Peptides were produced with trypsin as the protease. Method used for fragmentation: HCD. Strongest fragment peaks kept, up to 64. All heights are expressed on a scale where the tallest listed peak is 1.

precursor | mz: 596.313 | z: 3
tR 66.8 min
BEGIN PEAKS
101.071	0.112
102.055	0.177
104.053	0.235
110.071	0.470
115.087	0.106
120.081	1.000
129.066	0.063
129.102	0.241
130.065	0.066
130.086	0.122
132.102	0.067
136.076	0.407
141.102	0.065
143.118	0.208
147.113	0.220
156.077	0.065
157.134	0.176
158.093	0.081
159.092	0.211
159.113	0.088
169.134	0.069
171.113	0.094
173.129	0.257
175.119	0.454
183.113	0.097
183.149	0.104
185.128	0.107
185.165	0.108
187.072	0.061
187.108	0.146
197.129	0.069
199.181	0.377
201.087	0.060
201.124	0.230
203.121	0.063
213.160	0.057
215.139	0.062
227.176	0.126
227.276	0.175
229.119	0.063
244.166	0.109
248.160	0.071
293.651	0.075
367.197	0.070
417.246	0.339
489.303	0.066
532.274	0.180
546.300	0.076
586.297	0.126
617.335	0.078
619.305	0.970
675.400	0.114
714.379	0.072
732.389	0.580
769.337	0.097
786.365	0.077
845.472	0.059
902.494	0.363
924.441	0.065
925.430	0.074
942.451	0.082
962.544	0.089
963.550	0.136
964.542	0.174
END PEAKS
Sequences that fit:
1) LLGDNTDGVGLLSDLER, 0.99
Molecular formula: C75H127N21O29
Monoisotopic mass: 1785.9109 Da
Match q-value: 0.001
Precursor neutral mass: 1785.917 Da
Residues the ladder does not order: G3-G8, L15-E16
Ion assignments:
immonium E	102.055
y(1)-NH3	158.093
y(1)	175.119
a(2)	199.181
b(2)	227.176
y(3)	417.246
y(4)	532.274
y(5)	619.305
y(6)-H2O	714.379
y(6)	732.389
b(8)-NH3	769.337
b(8)	786.365
y(7)	845.472
y(8)	902.494
b(10)-H2O	924.441
b(10)-NH3	925.430
b(10)	942.451